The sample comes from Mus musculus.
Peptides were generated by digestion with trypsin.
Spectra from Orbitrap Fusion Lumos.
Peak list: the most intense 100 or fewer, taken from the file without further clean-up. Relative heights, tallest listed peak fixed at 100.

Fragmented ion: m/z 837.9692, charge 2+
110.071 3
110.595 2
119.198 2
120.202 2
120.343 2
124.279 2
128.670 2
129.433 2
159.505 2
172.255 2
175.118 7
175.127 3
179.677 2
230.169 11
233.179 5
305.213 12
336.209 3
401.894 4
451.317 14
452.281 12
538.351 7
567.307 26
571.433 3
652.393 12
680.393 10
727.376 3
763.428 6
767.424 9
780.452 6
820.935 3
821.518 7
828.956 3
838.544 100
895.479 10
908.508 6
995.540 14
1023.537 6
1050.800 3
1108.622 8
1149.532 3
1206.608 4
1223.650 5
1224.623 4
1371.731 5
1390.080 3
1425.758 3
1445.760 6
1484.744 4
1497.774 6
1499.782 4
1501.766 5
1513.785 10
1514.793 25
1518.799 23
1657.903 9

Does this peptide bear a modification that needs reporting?
Yes, the peptide bears a TMTpro tag on the N-terminus and a TMTpro tag on K9.

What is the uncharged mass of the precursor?
1673.924 Da, calculated as (m/z − 1.00728) × 2.

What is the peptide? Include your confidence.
{"[TMTpro]-FDISQQNSK[TMTpro]": "99%"}

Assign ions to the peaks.
m/z 305.21: whole tag
m/z 451.32: y1
m/z 452.28: b1
m/z 538.35: y2
m/z 567.31: b2
m/z 652.39: y3
m/z 680.39: b3
m/z 763.43: y4-NH3
m/z 767.42: b4
m/z 780.45: y4
m/z 828.96: precursor-H2O++
m/z 895.48: b5
m/z 908.51: y5
m/z 995.54: y6
m/z 1023.54: b6
m/z 1108.62: y7
m/z 1206.61: b8-H2O
m/z 1223.65: y8
m/z 1224.62: b8

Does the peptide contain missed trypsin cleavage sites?
Missed sites: 0.

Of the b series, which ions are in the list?
b1, b2, b3, b4, b5, b6 and b8.

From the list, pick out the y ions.
y1, y2, y3, y4, y5, y6, y7 and y8.

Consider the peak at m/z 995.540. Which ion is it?
The peak at m/z 995.540 is assigned to y6, which represents the last 6 residues (SQQNSK), charge 1+.